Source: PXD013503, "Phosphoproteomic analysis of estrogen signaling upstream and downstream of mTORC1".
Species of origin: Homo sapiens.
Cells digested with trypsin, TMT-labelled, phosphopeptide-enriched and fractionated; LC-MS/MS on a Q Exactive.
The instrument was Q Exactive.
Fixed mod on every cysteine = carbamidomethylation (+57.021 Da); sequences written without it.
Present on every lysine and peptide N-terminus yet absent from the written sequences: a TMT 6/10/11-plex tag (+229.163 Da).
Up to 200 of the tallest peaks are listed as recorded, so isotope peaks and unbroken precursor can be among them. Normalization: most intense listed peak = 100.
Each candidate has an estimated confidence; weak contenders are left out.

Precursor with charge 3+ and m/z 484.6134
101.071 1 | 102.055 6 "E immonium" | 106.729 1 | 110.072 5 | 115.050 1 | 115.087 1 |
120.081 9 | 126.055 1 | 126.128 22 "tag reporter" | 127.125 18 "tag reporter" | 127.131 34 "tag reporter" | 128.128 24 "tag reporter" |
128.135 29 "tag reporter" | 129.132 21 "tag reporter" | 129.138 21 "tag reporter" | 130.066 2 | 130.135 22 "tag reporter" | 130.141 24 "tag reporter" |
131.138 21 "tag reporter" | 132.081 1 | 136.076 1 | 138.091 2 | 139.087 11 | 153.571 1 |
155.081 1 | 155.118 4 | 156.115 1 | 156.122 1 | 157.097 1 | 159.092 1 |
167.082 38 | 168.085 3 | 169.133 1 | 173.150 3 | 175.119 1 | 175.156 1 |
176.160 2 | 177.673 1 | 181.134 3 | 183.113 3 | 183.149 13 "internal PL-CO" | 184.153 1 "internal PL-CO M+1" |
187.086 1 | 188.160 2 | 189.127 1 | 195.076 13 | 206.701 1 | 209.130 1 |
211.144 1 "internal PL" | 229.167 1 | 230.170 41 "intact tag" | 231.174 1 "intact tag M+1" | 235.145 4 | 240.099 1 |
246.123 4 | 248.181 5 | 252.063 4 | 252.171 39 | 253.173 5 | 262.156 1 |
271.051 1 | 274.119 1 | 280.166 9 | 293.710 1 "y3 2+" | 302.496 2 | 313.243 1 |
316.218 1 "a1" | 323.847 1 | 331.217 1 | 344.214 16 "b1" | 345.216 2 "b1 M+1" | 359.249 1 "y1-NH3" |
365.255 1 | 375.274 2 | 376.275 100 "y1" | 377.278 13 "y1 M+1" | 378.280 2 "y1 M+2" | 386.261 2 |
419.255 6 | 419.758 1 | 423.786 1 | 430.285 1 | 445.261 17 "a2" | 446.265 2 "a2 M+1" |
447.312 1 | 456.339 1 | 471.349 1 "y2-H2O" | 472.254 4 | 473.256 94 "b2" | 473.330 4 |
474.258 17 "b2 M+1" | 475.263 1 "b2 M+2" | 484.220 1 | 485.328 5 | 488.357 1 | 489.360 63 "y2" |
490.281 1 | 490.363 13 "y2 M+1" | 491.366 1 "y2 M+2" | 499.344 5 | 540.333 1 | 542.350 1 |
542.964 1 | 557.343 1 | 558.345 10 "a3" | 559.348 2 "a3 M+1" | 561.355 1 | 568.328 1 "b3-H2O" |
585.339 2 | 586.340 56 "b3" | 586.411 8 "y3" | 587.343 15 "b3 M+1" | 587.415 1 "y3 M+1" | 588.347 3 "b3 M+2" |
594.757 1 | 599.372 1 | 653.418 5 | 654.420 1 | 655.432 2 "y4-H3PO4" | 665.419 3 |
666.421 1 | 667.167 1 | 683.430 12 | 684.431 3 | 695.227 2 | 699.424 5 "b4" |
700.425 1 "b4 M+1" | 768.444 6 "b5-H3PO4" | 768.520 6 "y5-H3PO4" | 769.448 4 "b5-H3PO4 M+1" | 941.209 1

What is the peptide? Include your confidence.
NELLS(ph)PLK
Estimated confidence: good
Lower-ranked matches: none

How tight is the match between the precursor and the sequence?
The calculated m/z comes out at 484.6140, for an error of -1.3 ppm.